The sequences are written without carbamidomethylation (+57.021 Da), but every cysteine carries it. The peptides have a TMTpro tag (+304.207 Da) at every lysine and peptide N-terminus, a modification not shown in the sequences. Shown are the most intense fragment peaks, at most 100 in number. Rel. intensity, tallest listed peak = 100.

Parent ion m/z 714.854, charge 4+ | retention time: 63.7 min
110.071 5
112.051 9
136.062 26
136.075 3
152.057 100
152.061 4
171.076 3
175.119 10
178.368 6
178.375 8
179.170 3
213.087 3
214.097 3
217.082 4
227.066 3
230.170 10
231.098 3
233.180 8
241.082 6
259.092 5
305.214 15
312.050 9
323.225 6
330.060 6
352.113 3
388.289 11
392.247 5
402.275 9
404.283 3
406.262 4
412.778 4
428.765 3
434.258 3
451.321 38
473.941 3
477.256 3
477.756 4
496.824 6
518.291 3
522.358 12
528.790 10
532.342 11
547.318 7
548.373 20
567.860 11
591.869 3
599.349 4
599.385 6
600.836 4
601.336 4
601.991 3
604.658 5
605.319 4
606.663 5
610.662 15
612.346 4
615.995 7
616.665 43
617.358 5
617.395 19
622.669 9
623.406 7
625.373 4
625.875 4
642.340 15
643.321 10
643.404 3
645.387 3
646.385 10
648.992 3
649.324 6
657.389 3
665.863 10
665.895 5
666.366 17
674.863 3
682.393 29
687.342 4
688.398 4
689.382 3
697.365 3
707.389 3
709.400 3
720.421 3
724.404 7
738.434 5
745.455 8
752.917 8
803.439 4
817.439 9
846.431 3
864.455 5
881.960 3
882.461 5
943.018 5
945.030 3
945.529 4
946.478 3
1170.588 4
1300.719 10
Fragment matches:
y(1) 451.321
y(2) 522.358
y(3) 623.406
y(4) 738.434
b(1) 392.247
b(2)^2 412.778
b(4)^2 496.824
b(5)^2 532.342
b(6)^2 567.860
b(7)^2 625.373
y(4)-18 720.421
b(9)-98^2 724.404
b(10)-98^2 752.917
b(11)-98^2 817.439
b(12)-98^2 881.960
b(13)-98^2 946.478
cleaved tag 305.214
b(7)^2 M+1 625.875
b(12)-98^2 M+1 882.461
Likeliest peptide: SKPAAADS[+79.9663]EGEEEEDTAK - very strong, 99%
Elemental formula: C98[13C]21H194N23[15N]6O48P; Monoisotopic mass: 2855.3895 Da; Matched intensity: 20%; Backbone bonds with an ion: 10 of 17; Source protein: ATP-binding cassette sub-family F member 1 (Abcf1, Q5RL55); Stretches of unproven order: P3-A4, S8-E14

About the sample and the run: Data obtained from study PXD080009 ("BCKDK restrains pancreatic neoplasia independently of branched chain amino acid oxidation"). This one is from Mus musculus. Experimental condition: material: pancreas tissue; extract: phosphopeptide enrichment (Fe-NTA). Protease used: trypsin. Mass spectrometer Orbitrap Fusion Lumos, fragmentation HCD.